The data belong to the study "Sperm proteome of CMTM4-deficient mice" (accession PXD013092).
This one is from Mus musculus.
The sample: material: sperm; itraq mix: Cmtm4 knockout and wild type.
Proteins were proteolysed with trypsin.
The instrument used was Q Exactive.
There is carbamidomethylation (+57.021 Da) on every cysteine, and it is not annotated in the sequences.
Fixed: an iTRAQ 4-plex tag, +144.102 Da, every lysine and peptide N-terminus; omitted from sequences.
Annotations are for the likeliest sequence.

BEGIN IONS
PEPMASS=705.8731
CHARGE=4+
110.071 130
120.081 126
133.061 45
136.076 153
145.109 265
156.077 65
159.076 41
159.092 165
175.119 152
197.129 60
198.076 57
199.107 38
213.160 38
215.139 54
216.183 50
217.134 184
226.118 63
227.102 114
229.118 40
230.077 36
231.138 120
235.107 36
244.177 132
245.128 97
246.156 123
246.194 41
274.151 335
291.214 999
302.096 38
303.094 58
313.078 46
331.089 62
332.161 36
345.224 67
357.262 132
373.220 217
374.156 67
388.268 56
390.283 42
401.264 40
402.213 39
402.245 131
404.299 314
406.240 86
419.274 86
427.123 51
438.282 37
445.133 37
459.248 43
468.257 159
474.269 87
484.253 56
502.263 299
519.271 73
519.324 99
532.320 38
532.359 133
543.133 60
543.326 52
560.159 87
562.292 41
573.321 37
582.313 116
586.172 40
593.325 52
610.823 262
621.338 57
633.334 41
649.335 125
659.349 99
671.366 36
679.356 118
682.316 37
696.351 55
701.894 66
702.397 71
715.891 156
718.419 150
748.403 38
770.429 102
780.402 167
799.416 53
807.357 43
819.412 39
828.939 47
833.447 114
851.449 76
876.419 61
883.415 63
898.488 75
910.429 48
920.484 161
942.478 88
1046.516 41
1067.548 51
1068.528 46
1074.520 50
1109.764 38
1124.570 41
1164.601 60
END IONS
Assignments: 291.214 = y1 +K; 419.274 = y2 +Q; 532.359 = y3 +I; 718.419 = y5 +GE; 833.447 = y6 +N[Deamidated]; 920.484 = y7 +S; 1067.548 = y8 +F; 1164.601 = y9 +P; 244.177 = b1 +V; 357.262 = b2 +I; 468.257 = b7++; 582.313 = b9++ +LD; 610.823 = b10++ +G; 659.349 = b11++ +P; 715.891 = b12++ +L; 828.939 = b14++ +PE; 401.264 = y2-H2O; 402.245 = y2-NH3; 459.248 = b7-H2O++; 942.478 = b16-NH3++; 216.183 = a1; 302.096 = int(N[Deamidated]GE); 332.161 = int(PFS); 110.071 = Imm-H; 120.081 = Imm-F; 145.109 = tag ion
Candidates, best first:
1) VIPSQEHLDGPLPEPFSN[Deamidated]GEIQK (almost certain, 99%)
Chemical formula: C121[13C]6H198N30[15N]2O40 | Monoisotopic mass: 2819.4585 Da | Precursor mass error: +1.7 ppm | Intensity explained: 39% | Bonds covered: 15 of 22 | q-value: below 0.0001 | Protein's organism: Mus musculus | Precursor neutral mass: 2819.463 Da